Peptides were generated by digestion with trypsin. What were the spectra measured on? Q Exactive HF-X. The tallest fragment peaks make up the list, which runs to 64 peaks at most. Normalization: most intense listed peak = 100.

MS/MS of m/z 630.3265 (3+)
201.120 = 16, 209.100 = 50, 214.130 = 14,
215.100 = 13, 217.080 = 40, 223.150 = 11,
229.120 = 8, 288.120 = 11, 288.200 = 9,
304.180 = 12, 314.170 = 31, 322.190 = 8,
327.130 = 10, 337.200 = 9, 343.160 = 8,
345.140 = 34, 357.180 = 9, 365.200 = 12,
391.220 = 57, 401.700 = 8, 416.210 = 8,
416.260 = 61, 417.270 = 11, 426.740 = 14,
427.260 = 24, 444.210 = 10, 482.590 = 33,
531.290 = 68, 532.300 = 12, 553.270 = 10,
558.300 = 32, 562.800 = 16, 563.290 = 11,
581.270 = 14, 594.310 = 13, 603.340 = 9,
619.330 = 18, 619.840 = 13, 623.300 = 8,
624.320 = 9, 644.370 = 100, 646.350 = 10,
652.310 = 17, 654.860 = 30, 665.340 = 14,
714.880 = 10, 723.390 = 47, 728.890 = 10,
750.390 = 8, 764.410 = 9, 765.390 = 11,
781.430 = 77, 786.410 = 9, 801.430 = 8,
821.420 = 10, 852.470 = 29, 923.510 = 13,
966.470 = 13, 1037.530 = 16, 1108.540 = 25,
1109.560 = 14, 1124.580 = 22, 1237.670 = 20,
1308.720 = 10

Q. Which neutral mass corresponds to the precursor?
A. 1887.958 Da, found by subtracting 1.00728 from the m/z and multiplying the difference by 3.

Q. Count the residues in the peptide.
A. Number of residues: 18.

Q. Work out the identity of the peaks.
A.
* 217.080 = b2
* 229.120 = internal-LD
* 288.120 = b3
* 322.190 = internal-HAL
* 327.130 = b4-H2O
* 343.160 = internal-DAGV
* 345.140 = b4
* 357.180 = internal-DIQ
* 391.220 = y6 2+
* 416.260 = y3
* 426.740 = y7 2+
* 444.210 = b5
* 531.290 = y4
* 553.270 = a6
* 558.300 = y16 3+
* 562.800 = y10 2+
* 581.270 = b6
* 619.330 = y11 2+
* 623.300 = b13 2+
* 624.320 = precursor-H2O 3+
* 644.370 = y5
* 646.350 = y12-NH3 2+
* 652.310 = b7
* 654.860 = y12 2+
* 714.880 = y13-NH3 2+
* 723.390 = y13 2+
* 764.410 = y6-NH3
* 765.390 = b8
* 781.430 = y6
* 801.430 = y15 2+
* 852.470 = y7
* 923.510 = y8
* 966.470 = b10
* 1037.530 = y9
* 1108.540 = b12
* 1124.580 = y10
* 1237.670 = y11
* 1308.720 = y12

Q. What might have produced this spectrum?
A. TDAGVHALSNAAHLDIQR (prob. 99%)